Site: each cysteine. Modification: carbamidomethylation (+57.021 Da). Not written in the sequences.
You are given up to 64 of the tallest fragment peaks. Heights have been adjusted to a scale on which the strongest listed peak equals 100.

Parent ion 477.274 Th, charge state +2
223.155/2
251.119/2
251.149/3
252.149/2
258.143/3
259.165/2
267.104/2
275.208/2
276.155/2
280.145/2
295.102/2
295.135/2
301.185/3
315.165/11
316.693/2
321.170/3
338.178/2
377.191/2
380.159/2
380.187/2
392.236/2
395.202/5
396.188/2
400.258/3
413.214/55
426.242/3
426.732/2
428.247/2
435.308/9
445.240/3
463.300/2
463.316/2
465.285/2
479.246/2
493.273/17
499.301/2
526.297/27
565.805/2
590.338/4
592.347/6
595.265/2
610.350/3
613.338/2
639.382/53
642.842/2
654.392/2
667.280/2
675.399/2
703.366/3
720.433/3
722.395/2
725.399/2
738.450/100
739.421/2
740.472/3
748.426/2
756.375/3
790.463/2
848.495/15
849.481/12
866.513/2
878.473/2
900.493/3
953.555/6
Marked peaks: {"223.155": "int. IH-CO", "251.149": "int. IH", "258.143": "y2-H2O", "276.155": "y2", "315.165": "b3", "395.202": "y3-H2O", "396.188": "y3-NH3", "400.258": "a4", "413.214": "y3", "428.247": "b4", "463.300": "int. VIIH", "493.273": "int. IIHE", "526.297": "y4", "639.382": "y5", "720.433": "y6-H2O", "738.450": "y6", "848.495": "y7-H2O", "849.481": "y7-NH3", "866.513": "y7"}
Ranking:
1) SQVIIHEK (confident)
Monoisotopic mass: 952.5342 Da | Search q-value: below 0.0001 | Organism: Flavobacterium johnsoniae | Neutral mass: 952.533 Da | Order taken from the database: E7-K8

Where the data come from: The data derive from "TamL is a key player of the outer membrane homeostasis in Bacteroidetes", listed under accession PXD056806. Taxonomy: Flavobacterium johnsoniae. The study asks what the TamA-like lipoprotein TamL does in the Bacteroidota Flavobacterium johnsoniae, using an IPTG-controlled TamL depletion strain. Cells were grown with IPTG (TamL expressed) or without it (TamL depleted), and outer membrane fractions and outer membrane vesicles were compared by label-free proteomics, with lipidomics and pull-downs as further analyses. Proteolytic enzyme: trypsin. MS used: timsTOF Pro.